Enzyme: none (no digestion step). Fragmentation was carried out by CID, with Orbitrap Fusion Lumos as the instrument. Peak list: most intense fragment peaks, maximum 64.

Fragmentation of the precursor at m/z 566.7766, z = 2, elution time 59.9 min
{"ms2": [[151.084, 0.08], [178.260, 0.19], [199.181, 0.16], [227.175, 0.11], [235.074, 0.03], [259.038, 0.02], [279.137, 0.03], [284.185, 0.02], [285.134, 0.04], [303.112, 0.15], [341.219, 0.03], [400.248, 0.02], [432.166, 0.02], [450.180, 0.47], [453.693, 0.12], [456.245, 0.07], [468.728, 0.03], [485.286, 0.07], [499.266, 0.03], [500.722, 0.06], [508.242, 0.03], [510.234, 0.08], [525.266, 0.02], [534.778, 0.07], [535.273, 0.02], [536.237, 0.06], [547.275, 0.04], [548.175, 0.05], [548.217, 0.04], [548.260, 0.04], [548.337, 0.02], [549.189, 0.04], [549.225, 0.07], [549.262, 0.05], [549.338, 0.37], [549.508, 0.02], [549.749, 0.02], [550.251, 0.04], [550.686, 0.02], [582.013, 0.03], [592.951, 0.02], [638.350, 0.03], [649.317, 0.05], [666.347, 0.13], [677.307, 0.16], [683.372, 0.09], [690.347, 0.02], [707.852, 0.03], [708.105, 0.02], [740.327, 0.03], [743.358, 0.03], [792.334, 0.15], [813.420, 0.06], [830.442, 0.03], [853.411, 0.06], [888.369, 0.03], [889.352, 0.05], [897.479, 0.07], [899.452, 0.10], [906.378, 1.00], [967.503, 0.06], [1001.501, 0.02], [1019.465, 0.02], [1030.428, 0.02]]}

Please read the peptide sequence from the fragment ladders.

Taking the precursor at m/z 566.7766 with its charge of 2+, we get a neutral mass of 1131.539 Da.

y series read C-terminus first; origin at water plus a proton (19.018):
y2 303.112: +284.094 = a gap that fits H + M(+15.99) (order open)
y3 450.180: +147.068 = F
y5 677.307: +227.127 = a gap that fits A + R, or L/I + N, or Q + V (order open)
y6 792.334: +115.027 = D
y7 906.378: +114.044 = N
y8 1019.465: +113.087 = L/I
Spacing between the final y ion and MH+: 113.08 = L/I

The b ladder begins at 1.007 (a proton) and is read from the N-terminus:
b2 227.175: +226.168 = tentatively L/I + L/I
b3 341.219: +114.044 = N
b4 456.245: +115.026 = D
b6 683.372: +227.127 = a gap that fits A + R, or L/I + N, or Q + V (order open)
b7 830.442: +147.070 = F
b8 967.503: +137.061 = H
Delta mass, final b ion to full peptide (MH+ minus water): 147.03 = M(+15.99)

These singly charged ions give only part of the sequence: LLND<gap 227.127>FHM(+15.99). Each L may be isoleucine.

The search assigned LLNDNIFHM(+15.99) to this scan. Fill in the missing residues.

NI accounts for the 227.127 gap (calc. 227.127).
Calculated mass 1131.538 Da; observed 1131.539 Da.

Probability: 99%
What each peak is: 199.181 a2+, 227.175 b2+, 285.134 internal FH, 303.112 y2+, 341.219 b3+, 450.180 y3+, 453.693 y7++, 456.245 b4+, 499.266 y4-CH4SO+, 510.234 y8++, 534.778 precursor-CH4SO++, 666.347 b6-NH3+, 677.307 y5+, 683.372 b6+, 792.334 y6+, 813.420 b7-NH3+, 830.442 b7+, 888.369 y7-H2O+, 889.352 y7-NH3+, 906.378 y7+, 967.503 b8+, 1019.465 y8+